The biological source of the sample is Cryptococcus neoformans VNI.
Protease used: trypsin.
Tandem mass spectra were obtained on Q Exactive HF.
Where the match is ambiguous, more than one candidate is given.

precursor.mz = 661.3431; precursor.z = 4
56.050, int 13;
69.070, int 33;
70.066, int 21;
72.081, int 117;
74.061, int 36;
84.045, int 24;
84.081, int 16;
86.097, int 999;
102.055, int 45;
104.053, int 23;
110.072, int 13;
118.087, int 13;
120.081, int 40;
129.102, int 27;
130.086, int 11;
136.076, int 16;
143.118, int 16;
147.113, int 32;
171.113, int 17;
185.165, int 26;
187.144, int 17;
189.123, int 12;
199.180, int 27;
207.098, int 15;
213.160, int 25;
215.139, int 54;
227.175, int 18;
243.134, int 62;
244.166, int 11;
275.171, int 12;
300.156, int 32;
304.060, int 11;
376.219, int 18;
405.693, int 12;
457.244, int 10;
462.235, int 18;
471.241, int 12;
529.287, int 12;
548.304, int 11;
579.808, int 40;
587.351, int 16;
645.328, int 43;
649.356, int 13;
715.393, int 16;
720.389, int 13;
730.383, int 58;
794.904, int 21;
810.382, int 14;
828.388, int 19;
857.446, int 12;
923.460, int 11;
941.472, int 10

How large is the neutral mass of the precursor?
From (m/z − 1.00728) × 4 we get 2641.343 Da.

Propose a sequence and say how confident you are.
VIHDN(+0.98)FTIIEGLMTTVHATTATQK
Probability: 90%

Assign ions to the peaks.
72.081 (V immonium); 74.061 (y(1)²⁺); 84.045 (E-H2O immonium); 84.081 (K-NH3 immonium); 86.097 (L/I immonium); 102.055 (E immonium); 104.053 (M immonium); 110.072 (H immonium); 120.081 (F immonium); 129.102 (y(1)-H2O); 130.086 (y(1)-NH3); 143.118 (int GL-CO); 147.113 (y(1)); 171.113 (int GL); 185.165 (a(2)); 187.144 (int TI-CO); 199.180 (int II-CO); 213.160 (b(2)); 215.139 (int TI); 227.175 (int II); 243.134 (int IE); 275.171 (y(2)); 300.156 (int IEG); 376.219 (y(3)); 405.693 (b(7)-H2O²⁺); 462.235 (b(8)-H2O²⁺); 471.241 (b(8)²⁺); 529.287 (y(10)²⁺); 548.304 (y(5)); 579.808 (y(11)²⁺); 645.328 (y(12)²⁺); 649.356 (y(6)); 720.389 (y(7)); 730.383 (y(14)²⁺); 794.904 (y(15)²⁺); 810.382 (b(7)-H2O); 828.388 (b(7)); 857.446 (y(8)); 923.460 (b(8)-H2O); 941.472 (b(8))

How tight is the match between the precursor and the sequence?
+0.4 ppm, based on a calculated m/z of 661.3428.

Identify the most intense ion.
m/z: 86.097 | Ion: L/I immonium | Description: the immonium ion of leucine or isoleucine

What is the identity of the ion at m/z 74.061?
m/z 74.061 is y(1)²⁺: the last residue (K), charge 2+.

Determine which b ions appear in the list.
b2, b7 and b8.